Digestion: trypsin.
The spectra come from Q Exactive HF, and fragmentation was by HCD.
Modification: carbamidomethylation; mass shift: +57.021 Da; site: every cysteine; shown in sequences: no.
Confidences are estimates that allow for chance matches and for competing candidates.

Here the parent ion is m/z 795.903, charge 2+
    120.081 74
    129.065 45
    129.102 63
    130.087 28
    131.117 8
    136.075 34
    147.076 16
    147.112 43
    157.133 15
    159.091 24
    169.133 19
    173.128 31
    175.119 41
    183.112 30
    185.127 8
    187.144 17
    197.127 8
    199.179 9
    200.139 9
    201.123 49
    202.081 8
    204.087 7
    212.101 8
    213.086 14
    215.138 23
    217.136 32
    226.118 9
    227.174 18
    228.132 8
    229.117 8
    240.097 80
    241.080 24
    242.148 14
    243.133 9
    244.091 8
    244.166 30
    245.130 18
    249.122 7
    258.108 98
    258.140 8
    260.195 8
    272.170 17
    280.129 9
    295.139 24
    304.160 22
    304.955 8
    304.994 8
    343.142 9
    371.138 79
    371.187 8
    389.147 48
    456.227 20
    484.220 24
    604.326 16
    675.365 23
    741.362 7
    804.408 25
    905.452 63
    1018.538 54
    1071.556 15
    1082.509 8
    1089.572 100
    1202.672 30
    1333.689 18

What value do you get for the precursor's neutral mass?
Evaluating 2 × (m/z − 1.00728) gives 1589.791 Da.

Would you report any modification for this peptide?
No modification to report.

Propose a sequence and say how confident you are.
EQMIALTEANETLK - 99%

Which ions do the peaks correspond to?
y(1)-H2O 129.102
y(1)-NH3 130.087
y(1) 147.112
int IA-CO 157.133
int IA 185.127
int LT-CO 187.144
int LT-H2O 197.127
int LT 215.138
int MI-CO 217.136
b(2)-H2O 240.097
b(2)-NH3 241.080
int NE 244.091
int MI 245.130
b(2) 258.108
y(2) 260.195
b(3)-H2O 371.138
b(3) 389.147
b(4)-H2O 484.220
y(5) 604.326
y(6) 675.365
y(7) 804.408
y(8) 905.452
y(9) 1018.538
y(10)-H2O 1071.556
y(10) 1089.572
y(12) 1333.689

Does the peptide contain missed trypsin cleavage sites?
No, none.

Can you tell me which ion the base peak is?
m/z 1089.572 is identified as y(10), representing the last 10 residues (ALTEANETLK), charge 1+.

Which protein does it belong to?
Golgin subfamily A member 3 (Golga3, P55937), residues 940 to 953.